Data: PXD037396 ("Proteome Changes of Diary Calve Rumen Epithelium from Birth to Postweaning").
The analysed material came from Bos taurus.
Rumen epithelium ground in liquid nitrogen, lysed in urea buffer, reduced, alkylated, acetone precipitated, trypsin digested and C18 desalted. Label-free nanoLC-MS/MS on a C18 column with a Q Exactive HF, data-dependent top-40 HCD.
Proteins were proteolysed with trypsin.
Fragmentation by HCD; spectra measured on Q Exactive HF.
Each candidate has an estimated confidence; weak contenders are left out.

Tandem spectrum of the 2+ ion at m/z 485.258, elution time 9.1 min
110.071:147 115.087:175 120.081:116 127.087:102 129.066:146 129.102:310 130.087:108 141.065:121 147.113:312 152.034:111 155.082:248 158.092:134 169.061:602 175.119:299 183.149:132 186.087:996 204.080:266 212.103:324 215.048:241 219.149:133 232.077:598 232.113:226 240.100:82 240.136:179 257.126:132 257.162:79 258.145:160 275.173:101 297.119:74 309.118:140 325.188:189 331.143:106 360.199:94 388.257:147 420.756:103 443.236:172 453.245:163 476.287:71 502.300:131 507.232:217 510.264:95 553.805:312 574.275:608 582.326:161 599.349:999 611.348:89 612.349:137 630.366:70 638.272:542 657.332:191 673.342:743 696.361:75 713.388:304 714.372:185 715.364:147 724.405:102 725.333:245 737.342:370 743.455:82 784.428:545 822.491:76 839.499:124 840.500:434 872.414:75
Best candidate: GQANPNLQK [0.99]
Elemental formula: C40H68N14O14; Monoisotopic mass: 968.5039 Da; Explained intensity: 38%; Backbone bonds with an ion: 7 of 8; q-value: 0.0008; Measured neutral mass: 968.501 Da; Cleavage: one end was not made by the enzyme; Order taken from the database: G1-Q2
Peak identities: 599.349 = y5; 186.087 = b2; 169.061 = b2-NH3; 784.428 = y7; 147.113 = y1; 129.102 = y1-H2O; 713.388 = y6; 325.188 = PNL internal; 453.245 = PNLQ internal; 582.326 = y5-NH3; 258.145 = y2-NH3; 388.257 = y3; 158.092 = a2; 257.126 = b3; 502.300 = y4; 130.087 = y1-NH3; 275.173 = y2; 240.100 = b3-NH3; 257.162 = y2-H2O; 696.361 = y6-NH3